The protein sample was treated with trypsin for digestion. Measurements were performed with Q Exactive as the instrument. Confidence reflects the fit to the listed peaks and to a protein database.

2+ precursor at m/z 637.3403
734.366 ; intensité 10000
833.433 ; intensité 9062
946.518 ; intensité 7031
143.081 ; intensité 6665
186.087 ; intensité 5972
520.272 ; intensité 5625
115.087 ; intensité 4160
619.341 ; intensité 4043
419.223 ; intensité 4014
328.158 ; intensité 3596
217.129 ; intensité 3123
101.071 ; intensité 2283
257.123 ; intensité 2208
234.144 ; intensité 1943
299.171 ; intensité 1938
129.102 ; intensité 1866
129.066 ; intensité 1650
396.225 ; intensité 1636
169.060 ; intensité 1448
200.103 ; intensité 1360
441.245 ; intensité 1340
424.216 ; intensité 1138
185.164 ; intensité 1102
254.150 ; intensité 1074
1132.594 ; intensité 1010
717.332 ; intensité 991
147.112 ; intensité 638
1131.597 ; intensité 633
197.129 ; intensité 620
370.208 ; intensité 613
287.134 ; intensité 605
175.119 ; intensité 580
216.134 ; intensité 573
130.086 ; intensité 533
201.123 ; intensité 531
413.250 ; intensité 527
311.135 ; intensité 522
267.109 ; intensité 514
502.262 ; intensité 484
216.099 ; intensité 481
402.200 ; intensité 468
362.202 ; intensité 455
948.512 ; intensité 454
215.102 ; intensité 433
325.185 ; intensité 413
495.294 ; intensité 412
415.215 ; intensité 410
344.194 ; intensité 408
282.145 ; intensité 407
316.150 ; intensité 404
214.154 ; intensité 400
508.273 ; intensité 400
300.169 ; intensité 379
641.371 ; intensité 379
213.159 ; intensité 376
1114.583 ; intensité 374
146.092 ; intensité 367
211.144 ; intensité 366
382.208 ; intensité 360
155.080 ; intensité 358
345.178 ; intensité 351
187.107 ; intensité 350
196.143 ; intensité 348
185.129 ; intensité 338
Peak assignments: y1 +K 147.112, y2 +S 234.144, y3 +Q 362.202, y4 +G 419.223, y5 +T 520.272, y6 +V 619.341, y7 +D 734.366, y8 +V 833.433, y9 +L 946.518, y11 +GQ 1131.597, b2 +AA 143.081, b3 +G 200.103, b4 +Q 328.158, b5 +L 441.245, y1-H2O 129.102, y1-NH3 130.086, y2-H2O 216.134, y3-H2O 344.194, y3-NH3 345.178, y4-NH3 402.200, y5-H2O 502.262, b4-NH3 311.135, b5-NH3 424.216, a2 115.087, a5 413.250, int AG 129.066, int LV-CO 185.164, int GQ 186.087, int VD-CO 187.107, int VT 201.123, int LV 213.159, int VD 215.102, int QS 216.099, int AGQ 257.123, int TGQ 287.134, int GQL 299.171, int DVT 316.150, int AGQL 370.208, int VDVT 415.215, imm. Q 101.071
First choice: AAGQLVDVTGQSK 0.99
Modifications: none; Molecular formula: C53H92N16O20; Calculated mass: 1272.6674 Da; Mass error: -1.0 ppm; Explained intensity: 84%; Bond coverage: 11 of 12; Specificity: one end was not made by the enzyme